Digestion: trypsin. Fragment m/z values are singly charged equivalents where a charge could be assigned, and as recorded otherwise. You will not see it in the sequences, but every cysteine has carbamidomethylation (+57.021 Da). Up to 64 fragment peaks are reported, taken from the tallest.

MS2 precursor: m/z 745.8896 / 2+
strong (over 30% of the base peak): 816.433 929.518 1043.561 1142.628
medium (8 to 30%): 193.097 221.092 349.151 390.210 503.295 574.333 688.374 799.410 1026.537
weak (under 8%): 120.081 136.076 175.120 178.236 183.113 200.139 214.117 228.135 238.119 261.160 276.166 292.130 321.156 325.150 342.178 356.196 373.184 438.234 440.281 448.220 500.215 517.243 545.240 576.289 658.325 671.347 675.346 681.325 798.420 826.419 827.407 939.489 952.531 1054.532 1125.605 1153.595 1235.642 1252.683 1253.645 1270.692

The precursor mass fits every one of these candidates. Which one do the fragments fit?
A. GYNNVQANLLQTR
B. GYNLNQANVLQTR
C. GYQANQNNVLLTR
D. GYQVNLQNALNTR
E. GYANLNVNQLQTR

It's D: GYQVNLQNALNTR.

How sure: firm, 99%
Explained peaks: 136.076 imm. Y, 175.120 y1, 193.097 a2, 200.139 QV-CO internal, 214.117 VN internal, 221.092 b2, 228.135 QV internal, 276.166 y2, 292.130 YQ internal, 321.156 a3, 342.178 QVN internal, 349.151 b3, 356.196 NLQ internal, 373.184 y3-NH3, 390.210 y3, 448.220 b4, 503.295 y4, 545.240 b5-NH3, 574.333 y5, 658.325 b6-NH3, 671.347 y6-NH3, 675.346 b6, 688.374 y6, 798.420 y7-H2O, 799.410 y7-NH3, 816.433 y7, 929.518 y8, 1026.537 y9-NH3, 1043.561 y9, 1125.605 y10-NH3, 1142.628 y10, 1252.683 y11-H2O, 1270.692 y11